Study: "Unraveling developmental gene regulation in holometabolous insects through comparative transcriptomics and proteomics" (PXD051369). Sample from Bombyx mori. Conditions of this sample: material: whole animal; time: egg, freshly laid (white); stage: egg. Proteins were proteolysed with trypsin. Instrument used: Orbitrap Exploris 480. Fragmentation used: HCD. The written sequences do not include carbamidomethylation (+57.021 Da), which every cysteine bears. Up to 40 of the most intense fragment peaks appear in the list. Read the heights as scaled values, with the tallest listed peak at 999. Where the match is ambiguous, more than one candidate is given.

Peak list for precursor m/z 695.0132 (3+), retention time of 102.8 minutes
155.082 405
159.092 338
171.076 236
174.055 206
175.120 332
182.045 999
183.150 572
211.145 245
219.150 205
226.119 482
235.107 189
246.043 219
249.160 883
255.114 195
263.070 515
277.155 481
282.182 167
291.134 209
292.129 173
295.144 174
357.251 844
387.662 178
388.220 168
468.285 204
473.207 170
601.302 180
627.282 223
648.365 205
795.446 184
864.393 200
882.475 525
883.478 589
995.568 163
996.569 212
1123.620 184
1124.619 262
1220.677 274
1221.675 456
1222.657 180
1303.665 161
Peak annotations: y(3) (357.251); y(5) (648.365); y(6) (795.446); y(7) (882.475); y(8) (995.568); y(10) (1123.620); y(11) (1220.677); b(2) (263.070); b(4) (473.207); y(4)-NH3 (468.285); b(6)-H2O (627.282); int APG (226.119); int PIA (282.182); int PIATM[Oxidation]A (601.302); y(7)+i (883.478)
Top hit: DM[Oxidation]PIATM[Oxidation]APGALSFYQPLK
Estimated confidence: 0.99
Other contenders: none close
Chemical formula: C94H147N21O28S2 | Theoretical neutral mass: 2082.0166 Da | Cleavages seen: 9 of 18 | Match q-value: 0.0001 | Observed mass: 2082.018 Da | Residues the ladder does not order: D1-M2, P3-I4, A5-A8, G10-A11, Y15-Q16, P17-K19